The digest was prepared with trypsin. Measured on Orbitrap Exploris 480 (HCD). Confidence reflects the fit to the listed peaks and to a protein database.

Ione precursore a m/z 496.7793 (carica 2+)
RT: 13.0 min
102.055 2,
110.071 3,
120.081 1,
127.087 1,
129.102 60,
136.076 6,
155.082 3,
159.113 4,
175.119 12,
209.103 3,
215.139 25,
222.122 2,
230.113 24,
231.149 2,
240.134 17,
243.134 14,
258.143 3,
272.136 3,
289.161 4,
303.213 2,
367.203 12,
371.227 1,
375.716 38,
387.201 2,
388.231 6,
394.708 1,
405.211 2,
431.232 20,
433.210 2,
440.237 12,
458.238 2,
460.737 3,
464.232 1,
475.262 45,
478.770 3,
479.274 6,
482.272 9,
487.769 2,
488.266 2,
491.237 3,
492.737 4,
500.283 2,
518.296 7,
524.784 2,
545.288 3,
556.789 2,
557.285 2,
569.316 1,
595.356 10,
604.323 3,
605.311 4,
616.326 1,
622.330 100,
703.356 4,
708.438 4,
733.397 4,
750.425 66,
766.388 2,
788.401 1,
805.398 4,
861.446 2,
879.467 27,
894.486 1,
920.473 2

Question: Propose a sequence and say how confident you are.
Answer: IEKFSVNR (prob. 99%)

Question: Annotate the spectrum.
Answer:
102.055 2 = immonium E,
110.071 3 = unknown,
120.081 1 = immonium F,
127.087 1 = unknown,
129.102 60 = unknown,
136.076 6 = unknown,
155.082 3 = unknown,
159.113 4 = unknown,
175.119 12 = y1,
209.103 3 = unknown,
215.139 25 = a2,
222.122 2 = unknown,
230.113 24 = unknown,
231.149 2 = unknown,
240.134 17 = int. EK-H2O,
243.134 14 = b2,
258.143 3 = int. EK,
272.136 3 = y2-NH3,
289.161 4 = y2,
303.213 2 = unknown,
367.203 12 = y6-NH3^2,
371.227 1 = b3,
375.716 38 = y6^2,
387.201 2 = int. EKF-H2O,
388.231 6 = y3,
394.708 1 = unknown,
405.211 2 = int. EKF,
431.232 20 = y7-H2O^2,
433.210 2 = unknown,
440.237 12 = y7^2,
458.238 2 = y4-NH3,
460.737 3 = unknown,
464.232 1 = unknown,
475.262 45 = y4,
478.770 3 = unknown,
479.274 6 = unknown,
482.272 9 = unknown,
487.769 2 = p-H2O^2,
488.266 2 = p-NH3^2,
491.237 3 = unknown,
492.737 4 = unknown,
500.283 2 = b4-H2O,
518.296 7 = b4,
524.784 2 = unknown,
545.288 3 = unknown,
556.789 2 = unknown,
557.285 2 = unknown,
569.316 1 = unknown,
595.356 10 = unknown,
604.323 3 = y5-H2O,
605.311 4 = unknown,
616.326 1 = unknown,
622.330 100 = y5,
703.356 4 = unknown,
708.438 4 = unknown,
733.397 4 = y6-NH3,
750.425 66 = y6,
766.388 2 = unknown,
788.401 1 = unknown,
805.398 4 = unknown,
861.446 2 = unknown,
879.467 27 = y7,
894.486 1 = unknown,
920.473 2 = unknown